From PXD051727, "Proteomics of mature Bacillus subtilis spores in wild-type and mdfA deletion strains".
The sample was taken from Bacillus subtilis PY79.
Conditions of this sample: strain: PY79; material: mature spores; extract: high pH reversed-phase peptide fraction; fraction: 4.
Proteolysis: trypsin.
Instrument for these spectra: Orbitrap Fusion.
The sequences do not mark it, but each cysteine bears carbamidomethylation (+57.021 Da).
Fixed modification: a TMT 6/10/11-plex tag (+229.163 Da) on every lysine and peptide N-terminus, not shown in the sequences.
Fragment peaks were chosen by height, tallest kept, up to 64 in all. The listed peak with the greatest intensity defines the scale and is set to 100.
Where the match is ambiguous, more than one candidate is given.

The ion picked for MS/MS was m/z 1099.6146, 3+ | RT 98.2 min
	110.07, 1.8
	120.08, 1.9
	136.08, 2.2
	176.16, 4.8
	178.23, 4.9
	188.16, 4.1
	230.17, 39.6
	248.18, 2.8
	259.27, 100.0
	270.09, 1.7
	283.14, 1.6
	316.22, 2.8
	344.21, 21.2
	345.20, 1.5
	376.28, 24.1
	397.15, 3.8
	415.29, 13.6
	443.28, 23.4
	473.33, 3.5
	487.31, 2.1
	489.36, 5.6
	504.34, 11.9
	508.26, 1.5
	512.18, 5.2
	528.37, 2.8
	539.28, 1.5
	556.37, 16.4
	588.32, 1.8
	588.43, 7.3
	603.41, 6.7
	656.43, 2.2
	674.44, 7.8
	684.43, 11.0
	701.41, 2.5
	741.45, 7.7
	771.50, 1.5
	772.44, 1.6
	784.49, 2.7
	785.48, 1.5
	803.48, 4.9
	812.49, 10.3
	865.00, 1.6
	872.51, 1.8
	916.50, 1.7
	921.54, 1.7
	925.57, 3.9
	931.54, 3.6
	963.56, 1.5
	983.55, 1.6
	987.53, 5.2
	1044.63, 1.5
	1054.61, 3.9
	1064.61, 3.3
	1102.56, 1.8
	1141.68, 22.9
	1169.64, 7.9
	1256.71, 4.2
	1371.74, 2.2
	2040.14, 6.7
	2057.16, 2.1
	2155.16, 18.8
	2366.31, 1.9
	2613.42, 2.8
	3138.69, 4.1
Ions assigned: 376.28 = y1 +K, 504.34 = y2 +Q, 603.41 = y3 +V, 674.44 = y4 +A, 803.48 = y5 +E, 931.54 = y6 +Q, 1044.63 = y7 +L, 1141.68 = y8 +P, 1256.71 = y9 +D, 1371.74 = y10 +D, 865.00 = y11²⁺ +K, 921.54 = y12²⁺ +L, 2057.16 = y15 +GSA, 1064.61 = y16²⁺ +A, 2613.42 = y21, 344.21 = b1 +N, 443.28 = b2 +V, 556.37 = b3 +I, 684.43 = b4 +Q, 741.45 = b5 +G, 812.49 = b6 +A, 925.57 = b7 +L, 1054.61 = b8 +E, 1169.64 = b9 +D, 963.56 = b15²⁺, 2366.31 = b19, 487.31 = y2-NH3, 656.43 = y4-H2O, 785.48 = y5-H2O, 2040.14 = y15-NH3, 316.22 = a1, 415.29 = a2, 528.37 = a3, 784.49 = a6, 539.28 = int(PLQEA), 588.32 = int(KDD), 701.41 = int(LKDD), 230.17 = cleaved tag
Candidates, best first:
#1 NVIQGALEDAGSALKDDPLQEAVQK (prob. 99%)
Mods: only the fixed ones
Molecular formula: C135[13C]12H245N34[15N]3O47
Calculated monoisotopic mass: 3295.8232 Da
Backbone bonds with an ion: 22 of 24
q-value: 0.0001
Protein: Small, acid-soluble spore protein J (sspJ, Q7WY58)
Observed mass: 3295.822 Da
Residues whose order the peaks leave open: G11-A13